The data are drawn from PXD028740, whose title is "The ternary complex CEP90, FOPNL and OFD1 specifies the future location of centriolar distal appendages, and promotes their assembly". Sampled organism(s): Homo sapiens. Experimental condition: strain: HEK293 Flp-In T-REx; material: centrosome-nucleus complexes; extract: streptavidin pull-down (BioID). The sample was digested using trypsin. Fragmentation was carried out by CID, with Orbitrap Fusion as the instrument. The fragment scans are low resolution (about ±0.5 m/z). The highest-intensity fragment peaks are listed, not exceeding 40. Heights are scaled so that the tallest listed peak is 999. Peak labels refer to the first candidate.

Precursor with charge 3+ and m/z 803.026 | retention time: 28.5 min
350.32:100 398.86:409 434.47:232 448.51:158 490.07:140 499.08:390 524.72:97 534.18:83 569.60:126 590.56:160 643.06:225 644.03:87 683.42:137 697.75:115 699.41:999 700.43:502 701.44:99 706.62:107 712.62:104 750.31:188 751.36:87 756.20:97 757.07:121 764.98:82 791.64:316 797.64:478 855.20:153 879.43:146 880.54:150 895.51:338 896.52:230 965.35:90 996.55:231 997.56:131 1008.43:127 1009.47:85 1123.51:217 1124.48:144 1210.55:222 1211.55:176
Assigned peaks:
750.31  y6
879.43  y7 +E
1008.43  y8 +E
1123.51  y9 +D
1210.55  y10 +S
706.62  y12++ +SN
757.07  y13++ +T
855.20  y15++ +PV
699.41  b6
350.32  b6++
398.86  b7++ +P
895.51  b8 +V
448.51  b8++
996.55  b9 +T
499.08  b9++
643.06  b12++ +SNS
764.98  b14++ +DE
590.56  b11-H2O++ or y5
751.36  y6 13C
896.52  b8 13C
997.56  b9 13C
1009.47  y8 13C
1124.48  y9 13C
1211.55  y10 13C
Possible peptides:
1) RPTETNPVTSNSDEEC[+57.0215]NETVK (prob. 99%)
Modified residues: carbamidomethylation on C16 | Explained intensity: 65% | From protein: Transcriptional regulator ATRX (ATRX, P46100) | Residues: 666-686 | Taxon: Homo sapiens | Neutral mass: 2406.056 Da | Order taken from the database: R1-N6, S10-N11, C16-K21